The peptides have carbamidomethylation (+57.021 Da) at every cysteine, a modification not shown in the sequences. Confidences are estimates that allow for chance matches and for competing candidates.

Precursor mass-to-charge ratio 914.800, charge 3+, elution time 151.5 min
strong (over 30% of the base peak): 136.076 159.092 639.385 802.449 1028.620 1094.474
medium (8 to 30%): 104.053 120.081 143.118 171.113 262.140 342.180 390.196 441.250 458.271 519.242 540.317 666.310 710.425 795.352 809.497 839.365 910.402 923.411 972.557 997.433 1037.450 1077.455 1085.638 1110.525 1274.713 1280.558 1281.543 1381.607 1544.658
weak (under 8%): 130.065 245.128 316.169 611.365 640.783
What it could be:
#1 VAPPFVVVYLIYTWGNQEFEQS(fo)K (prob. 90%)
Mods: formylation on S22
Calculated monoisotopic mass: 2741.3741 Da
Explained intensity: 75%
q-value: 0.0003
Precursor neutral mass: 2741.378 Da
Residues whose order the peaks leave open: V1-A2, P3-V7, S22-K23
Peaks accounted for: 120.081 Imm-F; 136.076 Imm-Y; 143.118 a2; 159.092 Imm-W; 171.113 b2; 245.128 internal PF; 262.140 y2; 342.180 internal PPF; 390.196 y3; 441.250 internal PPFV; 519.242 y4; 540.317 internal PPFVV; 639.385 internal PPFVVV; 640.783 y10^2; 666.310 y5; 710.425 b7; 795.352 y6; 809.497 b8; 923.411 y7; 972.557 b9; 1037.450 y8; 1077.455 y9-17; 1085.638 b10; 1094.474 y9; 1280.558 y10; 1381.607 y11; 1544.658 y12

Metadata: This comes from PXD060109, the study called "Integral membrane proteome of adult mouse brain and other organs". The origin of the sample is Mus musculus. The sample was digested using trypsin.